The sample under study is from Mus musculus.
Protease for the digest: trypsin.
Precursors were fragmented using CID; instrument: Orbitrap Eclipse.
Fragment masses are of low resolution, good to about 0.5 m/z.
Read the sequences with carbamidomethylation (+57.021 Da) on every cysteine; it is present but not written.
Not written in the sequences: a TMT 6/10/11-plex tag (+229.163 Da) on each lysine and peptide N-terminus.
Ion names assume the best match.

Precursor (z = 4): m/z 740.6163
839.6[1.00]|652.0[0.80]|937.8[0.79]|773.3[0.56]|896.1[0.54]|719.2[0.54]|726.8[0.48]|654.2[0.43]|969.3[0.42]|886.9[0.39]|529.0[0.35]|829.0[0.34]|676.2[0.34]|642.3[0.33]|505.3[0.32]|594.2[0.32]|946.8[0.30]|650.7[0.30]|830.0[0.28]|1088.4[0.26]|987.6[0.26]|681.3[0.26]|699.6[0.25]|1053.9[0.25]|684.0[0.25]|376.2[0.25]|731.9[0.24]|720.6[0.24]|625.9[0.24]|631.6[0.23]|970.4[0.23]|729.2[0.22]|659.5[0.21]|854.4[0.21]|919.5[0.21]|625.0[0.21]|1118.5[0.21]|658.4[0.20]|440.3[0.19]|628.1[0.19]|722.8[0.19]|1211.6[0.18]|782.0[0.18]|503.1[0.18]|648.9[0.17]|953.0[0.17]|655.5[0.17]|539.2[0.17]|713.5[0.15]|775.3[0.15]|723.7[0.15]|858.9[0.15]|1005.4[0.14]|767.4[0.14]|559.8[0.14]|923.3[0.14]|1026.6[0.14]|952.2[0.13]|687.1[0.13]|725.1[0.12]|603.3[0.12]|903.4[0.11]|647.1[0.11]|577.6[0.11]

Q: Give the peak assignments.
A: y5 539.2, y6 654.2, y7 767.4, y8 854.4, y9 969.3, y12++ 642.3, y13++ 699.6, y16++ 886.9, b4 719.2, b6 919.5, b7++ 529.0, b8++ 594.2, b9++ 652.0, b11++ 782.0, b12++ 839.6, b13++ 896.1, b14++ 946.8, b16++ 1053.9, y4 or b2-NH3 440.3, y9 13C 970.4

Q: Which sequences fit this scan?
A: QVFDSLHMDPYDLTVDSLDVHAGR
Posterior probability: 99%